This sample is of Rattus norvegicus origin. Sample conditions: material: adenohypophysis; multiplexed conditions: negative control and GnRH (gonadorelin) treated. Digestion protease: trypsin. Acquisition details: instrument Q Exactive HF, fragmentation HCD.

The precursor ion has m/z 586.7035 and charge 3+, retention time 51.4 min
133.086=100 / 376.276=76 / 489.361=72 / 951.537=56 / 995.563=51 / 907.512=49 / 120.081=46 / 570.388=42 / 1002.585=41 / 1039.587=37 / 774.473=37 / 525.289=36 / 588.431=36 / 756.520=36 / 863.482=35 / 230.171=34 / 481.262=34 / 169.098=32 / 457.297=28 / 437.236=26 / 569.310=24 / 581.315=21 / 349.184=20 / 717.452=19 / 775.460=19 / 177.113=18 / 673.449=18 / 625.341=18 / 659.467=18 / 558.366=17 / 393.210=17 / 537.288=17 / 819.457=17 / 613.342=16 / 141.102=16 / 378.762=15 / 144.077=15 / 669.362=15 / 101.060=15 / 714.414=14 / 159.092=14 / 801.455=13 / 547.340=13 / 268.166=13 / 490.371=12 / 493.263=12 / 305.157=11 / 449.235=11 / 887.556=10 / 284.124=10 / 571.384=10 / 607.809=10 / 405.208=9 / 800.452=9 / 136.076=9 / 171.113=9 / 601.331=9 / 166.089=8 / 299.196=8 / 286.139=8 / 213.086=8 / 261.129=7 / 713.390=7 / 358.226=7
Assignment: [+229.1629]-GAVLFGLDPAVIK[+229.1629] (99%)
Precursor mass error: +1.7 ppm
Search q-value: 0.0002
From protein: Heat shock 70 kDa protein 12A (Hspa12a, A0A8I6A691)
Protein's organism: Rattus norvegicus
Precursor neutral mass: 1757.089 Da
Residues the ladder does not order: G1-A2
What each peak is: 376.276 [y1] | 489.361 [y2] | 588.431 [y3] | 659.467 [y4] | 756.520 [y5] | 378.762 [y5(2+)] | 358.226 [b2] | 457.297 [b3] | 570.388 [b4] | 717.452 [b5] | 774.473 [b6] | 887.556 [b7] | 1002.585 [b8] | 268.166 [int(PAV)] | 284.124 [int(DPA)] | 286.139 [int(GLD)] | 120.081 [imm F] | 230.171 [tag ion]